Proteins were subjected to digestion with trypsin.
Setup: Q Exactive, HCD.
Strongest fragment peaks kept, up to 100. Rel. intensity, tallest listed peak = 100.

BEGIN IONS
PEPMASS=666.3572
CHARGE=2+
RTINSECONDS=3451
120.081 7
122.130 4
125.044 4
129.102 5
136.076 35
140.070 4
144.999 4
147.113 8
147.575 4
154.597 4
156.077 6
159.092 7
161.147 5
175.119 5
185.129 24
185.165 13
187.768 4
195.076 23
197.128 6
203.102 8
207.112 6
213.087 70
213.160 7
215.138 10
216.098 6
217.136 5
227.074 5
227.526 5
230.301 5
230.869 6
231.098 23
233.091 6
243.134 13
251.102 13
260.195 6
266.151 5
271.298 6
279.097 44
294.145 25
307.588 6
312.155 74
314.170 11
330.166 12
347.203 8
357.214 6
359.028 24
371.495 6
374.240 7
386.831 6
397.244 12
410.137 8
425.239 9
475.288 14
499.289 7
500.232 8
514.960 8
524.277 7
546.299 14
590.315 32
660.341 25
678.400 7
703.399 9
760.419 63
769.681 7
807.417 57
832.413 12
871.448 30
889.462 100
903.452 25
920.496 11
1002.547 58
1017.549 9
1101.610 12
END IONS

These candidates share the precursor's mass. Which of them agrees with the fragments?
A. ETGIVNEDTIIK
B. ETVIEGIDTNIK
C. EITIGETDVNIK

B

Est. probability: 99%
Assignments:
y8	889.462
b3-H2O	312.155
b2-H2O	213.087
y7	760.419
y9	1002.547
y5	590.315
y8-H2O	871.448
b2	231.098
y4	475.288
int VI-CO	185.165
int IE	243.134
y10	1101.610
b3	330.166
int IE-CO	215.138
b4-H2O	425.239
y6	703.399
a2	203.102
y1	147.113
y3	374.240
int VI	213.160
int TN	216.098
y2	260.195
y3-NH3	357.214
y1-H2O	129.102
Probably mixed in: YDMIFNGAAATR [z=2] - y1 175.119, b2 279.097, y3 347.203, b3 410.137, y6 546.299, y7 660.341, y9 920.496